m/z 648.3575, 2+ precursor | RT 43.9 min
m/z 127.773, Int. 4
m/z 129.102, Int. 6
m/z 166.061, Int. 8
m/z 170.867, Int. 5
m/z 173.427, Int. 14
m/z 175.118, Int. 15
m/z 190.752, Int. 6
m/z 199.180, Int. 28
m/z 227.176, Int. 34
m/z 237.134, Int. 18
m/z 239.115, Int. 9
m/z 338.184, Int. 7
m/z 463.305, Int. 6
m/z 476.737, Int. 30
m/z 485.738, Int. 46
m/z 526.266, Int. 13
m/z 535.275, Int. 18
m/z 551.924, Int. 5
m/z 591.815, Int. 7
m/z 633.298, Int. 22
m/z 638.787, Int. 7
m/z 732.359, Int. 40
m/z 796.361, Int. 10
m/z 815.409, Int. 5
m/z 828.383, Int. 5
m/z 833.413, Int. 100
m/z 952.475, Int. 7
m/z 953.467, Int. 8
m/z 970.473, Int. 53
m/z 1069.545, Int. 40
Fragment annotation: 175.118 (y1) | 633.298 (y5) | 732.359 (y6) | 833.413 (y7) | 970.473 (y8) | 485.738 (y8²⁺) | 1069.545 (y9) | 535.275 (y9²⁺) | 591.815 (y10²⁺) | 227.176 (b2) | 463.305 (b4) | 815.409 (y7-H2O) | 952.475 (y8-H2O) | 476.737 (y8-H2O²⁺) | 526.266 (y9-H2O²⁺) | 199.180 (a2) | 237.134 (internal VH) | 239.115 (internal HT) | 338.184 (internal VHT)
Best match: IIVHTVQSQDR
How sure: firm
Could also be: nothing close
PTMs: none | Molecular formula: C55H94N18O18 | Calculated monoisotopic mass: 1294.6993 Da | Error: +0.8 ppm | Intensity explained: 87% | Backbone bonds with an ion: 7 of 10 | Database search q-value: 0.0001 | Source protein: Inhibitor of nuclear factor kappa-B kinase subunit alpha (CHUK, O15111) | Organism: Homo sapiens | Stretches of unproven order: Q7-D10

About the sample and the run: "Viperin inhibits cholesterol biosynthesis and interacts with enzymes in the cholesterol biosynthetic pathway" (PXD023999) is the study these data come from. Source species: Homo sapiens. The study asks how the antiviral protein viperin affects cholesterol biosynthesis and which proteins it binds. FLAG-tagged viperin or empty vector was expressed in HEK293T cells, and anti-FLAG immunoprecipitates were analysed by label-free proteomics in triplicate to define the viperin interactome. Recorded for this sample: strain: HEK293T; material: cells; genotype: 3x-FLAG-viperin overexpression; treatment: anti-FLAG pull-down; extract: anti-FLAG immunoprecipitation. The peptides come from proteins digested with trypsin. Note that the data were acquired on Orbitrap Fusion with HCD fragmentation.